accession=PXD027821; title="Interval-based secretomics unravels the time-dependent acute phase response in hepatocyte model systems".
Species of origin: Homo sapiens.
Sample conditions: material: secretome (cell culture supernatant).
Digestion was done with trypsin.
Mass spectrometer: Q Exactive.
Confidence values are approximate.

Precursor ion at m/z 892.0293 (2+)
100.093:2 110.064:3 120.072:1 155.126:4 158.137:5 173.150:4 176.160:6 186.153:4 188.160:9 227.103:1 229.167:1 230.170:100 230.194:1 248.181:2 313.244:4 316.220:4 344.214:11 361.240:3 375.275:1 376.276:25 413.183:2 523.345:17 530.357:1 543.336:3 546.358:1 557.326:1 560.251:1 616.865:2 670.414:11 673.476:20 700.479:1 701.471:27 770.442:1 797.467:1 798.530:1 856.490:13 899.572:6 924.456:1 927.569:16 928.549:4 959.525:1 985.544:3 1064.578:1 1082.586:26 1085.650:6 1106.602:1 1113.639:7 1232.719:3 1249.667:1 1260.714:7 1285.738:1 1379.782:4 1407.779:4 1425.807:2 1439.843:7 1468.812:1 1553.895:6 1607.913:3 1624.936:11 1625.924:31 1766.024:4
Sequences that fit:
1. (+229.16)-NK(+229.16)PEWFFK(+229.16) - almost certain
Molecular formula: C79[13C]12H134N15[15N]3O18
Precursor error: +0.2 ppm
Explained intensity: 72%
Bond coverage: 7 of 7
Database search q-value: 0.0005
Measured neutral mass: 1782.044 Da
Stretches of unproven order: none
Peak labels: {"376.28": "y1", "523.35": "y2", "670.41": "y3", "856.49": "y4", "985.54": "y5", "1082.59": "y6", "1439.84": "y7", "344.21": "b1", "701.47": "b2", "798.53": "b3", "927.57": "b4", "1113.64": "b5", "557.33": "b5^2+", "1260.71": "b6", "1407.78": "b7", "1064.58": "y6-H2O", "316.22": "a1", "673.48": "a2", "899.57": "a4", "1085.65": "a5", "1232.72": "a6", "1379.78": "a7", "227.10": "int. PE", "413.18": "int. PEW", "560.25": "int. PEWF", "770.44": "int. K(+229.16)PEW", "230.17": "intact tag"}